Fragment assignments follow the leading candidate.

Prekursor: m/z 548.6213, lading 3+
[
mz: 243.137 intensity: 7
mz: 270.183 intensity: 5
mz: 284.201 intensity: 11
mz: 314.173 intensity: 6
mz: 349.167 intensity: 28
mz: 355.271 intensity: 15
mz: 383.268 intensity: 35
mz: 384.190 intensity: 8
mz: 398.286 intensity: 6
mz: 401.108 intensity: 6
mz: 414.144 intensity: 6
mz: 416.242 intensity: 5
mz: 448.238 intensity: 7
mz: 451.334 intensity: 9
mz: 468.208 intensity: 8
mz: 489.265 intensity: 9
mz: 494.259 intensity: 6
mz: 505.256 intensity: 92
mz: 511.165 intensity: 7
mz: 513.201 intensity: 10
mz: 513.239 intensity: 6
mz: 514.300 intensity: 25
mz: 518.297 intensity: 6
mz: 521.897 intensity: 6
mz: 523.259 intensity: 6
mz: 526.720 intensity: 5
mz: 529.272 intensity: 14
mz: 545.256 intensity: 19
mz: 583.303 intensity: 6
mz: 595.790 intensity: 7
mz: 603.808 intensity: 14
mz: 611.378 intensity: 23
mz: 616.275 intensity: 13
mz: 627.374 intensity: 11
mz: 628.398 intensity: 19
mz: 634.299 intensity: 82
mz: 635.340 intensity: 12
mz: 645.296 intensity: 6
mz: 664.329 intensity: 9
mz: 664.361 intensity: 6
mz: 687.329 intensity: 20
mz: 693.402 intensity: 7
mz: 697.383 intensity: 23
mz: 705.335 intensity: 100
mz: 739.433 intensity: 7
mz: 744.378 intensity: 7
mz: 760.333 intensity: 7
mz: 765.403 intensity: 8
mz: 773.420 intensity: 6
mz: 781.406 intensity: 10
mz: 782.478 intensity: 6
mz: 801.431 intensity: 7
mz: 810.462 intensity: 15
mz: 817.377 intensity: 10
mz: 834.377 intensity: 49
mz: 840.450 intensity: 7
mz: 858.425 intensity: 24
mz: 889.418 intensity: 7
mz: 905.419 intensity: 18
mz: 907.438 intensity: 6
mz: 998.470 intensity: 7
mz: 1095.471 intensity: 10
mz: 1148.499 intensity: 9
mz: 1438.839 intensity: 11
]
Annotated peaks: {"349.167": "y2", "448.238": "y3", "505.256": "y4", "634.299": "y5", "705.335": "y6", "834.377": "y7", "905.419": "y8", "1148.499": "y10", "284.201": "b3", "383.268": "b4", "611.378": "b6", "739.433": "b7", "810.462": "b8", "687.329": "y6-H2O", "355.271": "a4", "782.478": "a8", "270.183": "int. GLV"}
Leading candidate: LGLVLDQAEAEGVC[+71.0371]R - 99%
Mods: propionamide on C14
Elemental formula: C69H118N20O24S
Calculated monoisotopic mass: 1642.8349 Da
Precursor mass error: +4.4 ppm
Intensity explained: 54%
Organism: Homo sapiens
Observed mass: 1642.842 Da

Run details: Sample: Homo sapiens. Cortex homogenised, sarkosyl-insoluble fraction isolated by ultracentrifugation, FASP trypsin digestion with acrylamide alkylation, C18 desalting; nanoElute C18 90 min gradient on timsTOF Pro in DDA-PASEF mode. The digest was prepared with trypsin. Analysis was carried out on timsTOF Pro.